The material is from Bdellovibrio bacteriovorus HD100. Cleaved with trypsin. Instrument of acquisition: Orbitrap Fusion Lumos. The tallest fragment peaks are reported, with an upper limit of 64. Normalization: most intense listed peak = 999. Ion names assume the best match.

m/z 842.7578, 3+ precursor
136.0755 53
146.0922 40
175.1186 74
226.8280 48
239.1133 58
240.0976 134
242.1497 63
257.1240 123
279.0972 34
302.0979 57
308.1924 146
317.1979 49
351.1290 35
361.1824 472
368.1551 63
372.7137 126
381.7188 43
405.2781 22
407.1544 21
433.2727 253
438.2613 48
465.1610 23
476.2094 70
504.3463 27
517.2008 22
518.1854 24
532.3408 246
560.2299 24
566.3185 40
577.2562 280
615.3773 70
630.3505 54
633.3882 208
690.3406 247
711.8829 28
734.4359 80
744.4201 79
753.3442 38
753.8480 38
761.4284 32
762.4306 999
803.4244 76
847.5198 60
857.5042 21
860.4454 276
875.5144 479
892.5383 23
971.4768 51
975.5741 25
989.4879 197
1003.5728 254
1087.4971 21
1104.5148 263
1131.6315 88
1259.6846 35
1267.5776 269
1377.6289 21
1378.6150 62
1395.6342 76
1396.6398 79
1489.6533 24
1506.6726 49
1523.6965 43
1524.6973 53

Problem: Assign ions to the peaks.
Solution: 175.1186 is y1 +R; 361.1824 is y3 +GE; 476.2094 is y4 +D; 577.2562 is y5 +T; 690.3406 is y6 +I; 803.4244 is y7 +L; 860.4454 is y8 +G; 989.4879 is y9 +E; 1104.5148 is y10 +D; 1267.5776 is y11 +Y; 1395.6342 is y12 +Q; 1523.6965 is y13 +Q; 433.2727 is b1 +(tmtpro)-Q; 532.3408 is b2 +V; 633.3882 is b3 +T; 762.4306 is b4 +E; 875.5144 is b5 +I; 1003.5728 is b6 +Q; 1131.6315 is b7 +Q; 1259.6846 is b8 +Q; 560.2299 is y5-NH3; 971.4768 is y9-H2O; 1087.4971 is y10-NH3; 1377.6289 is y12-H2O; 1378.6150 is y12-NH3; 1506.6726 is y13-NH3; 753.3442 is y13-H2O 2+; 615.3773 is b3-H2O; 744.4201 is b4-H2O; 857.5042 is b5-H2O; 405.2781 is a1; 504.3463 is a2; 734.4359 is a4; 847.5198 is a5; 975.5741 is a6; 242.1497 is internal-IQ; 257.1240 is internal-QQ; 279.0972 is internal-YD; 302.0979 is internal-DEG; 407.1544 is internal-QYD; 465.1610 is internal-YDEG; 136.0755 is imm. Y; 753.8480 is y13-H2O 2+ M+1; 1396.6398 is y12 M+1; 1524.6973 is y13 M+1

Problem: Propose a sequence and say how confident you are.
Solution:
1. (tmtpro)-QVTEIQQQYDEGLITDGER 99%

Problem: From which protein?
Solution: DNA-directed RNA polymerase subunit beta' (rpoC, Q6MJ10), residues 647 to 665.

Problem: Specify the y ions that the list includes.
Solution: y1, y3, y4, y5, y6, y7, y8, y9, y10, y11, y12 and y13.

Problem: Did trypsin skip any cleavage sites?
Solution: No missed sites.

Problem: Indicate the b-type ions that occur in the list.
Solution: b1, b2, b3, b4, b5, b6, b7 and b8.